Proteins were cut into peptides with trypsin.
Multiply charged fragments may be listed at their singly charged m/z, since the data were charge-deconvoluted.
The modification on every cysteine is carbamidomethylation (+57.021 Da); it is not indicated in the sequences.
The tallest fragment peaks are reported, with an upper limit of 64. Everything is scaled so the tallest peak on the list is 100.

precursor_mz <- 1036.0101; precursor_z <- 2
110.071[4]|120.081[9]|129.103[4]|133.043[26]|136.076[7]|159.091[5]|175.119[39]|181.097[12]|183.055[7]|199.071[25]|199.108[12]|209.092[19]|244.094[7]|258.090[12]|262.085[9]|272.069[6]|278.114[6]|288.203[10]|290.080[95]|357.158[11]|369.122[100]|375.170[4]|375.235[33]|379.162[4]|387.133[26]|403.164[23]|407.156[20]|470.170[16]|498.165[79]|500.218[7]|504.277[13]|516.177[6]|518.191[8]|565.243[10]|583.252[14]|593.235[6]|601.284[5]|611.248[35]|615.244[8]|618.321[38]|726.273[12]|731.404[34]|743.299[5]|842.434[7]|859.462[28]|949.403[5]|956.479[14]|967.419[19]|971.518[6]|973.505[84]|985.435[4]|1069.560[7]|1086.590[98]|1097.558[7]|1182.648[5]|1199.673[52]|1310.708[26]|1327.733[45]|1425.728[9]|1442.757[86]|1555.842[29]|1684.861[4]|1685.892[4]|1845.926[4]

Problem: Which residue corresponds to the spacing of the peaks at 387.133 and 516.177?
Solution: The residue mass of glutamate (E) is 129.043, which matches the gap of 129.044.

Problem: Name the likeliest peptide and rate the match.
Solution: EPCEIDQLLNQLNESIR (high)

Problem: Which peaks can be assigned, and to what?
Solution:
* 133.043 = imm. C(cam)
* 175.119 = y1
* 199.108 = a2
* 209.092 = b2-H2O
* 244.094 = internal DQ
* 258.090 = internal PC
* 262.085 = internal CE-CO
* 272.069 = internal CE-H2O
* 288.203 = y2
* 290.080 = internal CE
* 369.122 = b3-H2O
* 375.235 = y3
* 387.133 = b3
* 403.164 = internal CEI
* 498.165 = b4-H2O
* 500.218 = internal PCEI
* 504.277 = y4
* 516.177 = b4
* 518.191 = internal CEID
* 611.248 = b5-H2O
* 615.244 = internal PCEID
* 618.321 = y5
* 726.273 = b6-H2O
* 731.404 = y6
* 743.299 = internal PCEIDQ
* 842.434 = y7-NH3
* 859.462 = y7
* 956.479 = y8-NH3
* 967.419 = b8-H2O
* 973.505 = y8
* 985.435 = b8
* 1069.560 = y9-NH3
* 1086.590 = y9
* 1182.648 = y10-NH3
* 1199.673 = y10
* 1310.708 = y11-NH3
* 1327.733 = y11
* 1425.728 = y12-NH3
* 1442.757 = y12
* 1555.842 = y13

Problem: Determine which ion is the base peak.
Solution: Identity of m/z 369.122: b3-H2O - the first 3 residues (EPC), charge 1+ after loss of water.